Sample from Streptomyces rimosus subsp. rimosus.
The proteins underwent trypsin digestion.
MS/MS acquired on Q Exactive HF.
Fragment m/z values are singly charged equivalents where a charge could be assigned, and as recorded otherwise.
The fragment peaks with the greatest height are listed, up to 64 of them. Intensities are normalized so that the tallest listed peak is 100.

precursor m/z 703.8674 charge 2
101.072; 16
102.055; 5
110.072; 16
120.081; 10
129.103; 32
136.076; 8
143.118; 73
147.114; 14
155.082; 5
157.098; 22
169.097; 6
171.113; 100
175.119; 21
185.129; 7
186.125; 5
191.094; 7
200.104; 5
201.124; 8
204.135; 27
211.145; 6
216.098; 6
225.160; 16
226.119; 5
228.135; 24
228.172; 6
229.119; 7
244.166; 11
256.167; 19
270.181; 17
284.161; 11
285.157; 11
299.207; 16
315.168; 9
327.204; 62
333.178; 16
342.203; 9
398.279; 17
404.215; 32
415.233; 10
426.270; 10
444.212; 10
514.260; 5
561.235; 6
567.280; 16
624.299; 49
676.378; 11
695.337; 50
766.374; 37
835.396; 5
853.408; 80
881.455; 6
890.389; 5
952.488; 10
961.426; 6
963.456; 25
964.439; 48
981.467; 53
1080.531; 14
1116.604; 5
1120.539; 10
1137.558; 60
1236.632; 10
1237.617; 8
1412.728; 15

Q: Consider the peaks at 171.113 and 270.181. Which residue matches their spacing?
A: The residue mass of valine (V) is 99.068, which matches the gap of 99.068.

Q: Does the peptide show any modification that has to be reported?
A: Negative.

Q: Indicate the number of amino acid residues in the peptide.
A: 15 residues long.

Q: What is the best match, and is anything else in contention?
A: AVVGVQSAAGYAEGK 99%

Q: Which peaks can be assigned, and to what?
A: 147.114 (y1) | 204.135 (y2) | 333.178 (y3) | 404.215 (y4) | 567.280 (y5) | 624.299 (y6) | 695.337 (y7) | 766.374 (y8) | 853.408 (y9) | 981.467 (y10) | 1080.531 (y11) | 1137.558 (y12) | 1236.632 (y13) | 171.113 (b2) | 270.181 (b3) | 327.204 (b4) | 426.270 (b5) | 129.103 (y1-18) | 186.125 (y2-18) | 315.168 (y3-18) | 835.396 (y9-18) | 963.456 (y10-18) | 964.439 (y10-17) | 1120.539 (y12-17) | 143.118 (a2) | 299.207 (a4) | 398.279 (a5) | 157.098 (VG internal) | 200.104 (AAG internal) | 216.098 (QS internal) | 228.135 (VQ internal) | 256.167 (VVG internal) | 285.157 (GVQ internal) | 101.072 (immonium Q) | 102.055 (immonium E) | 136.076 (immonium Y)

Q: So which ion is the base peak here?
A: Ion b2 is the peak at m/z 171.113: the first 2 residues (AV), charge 1+.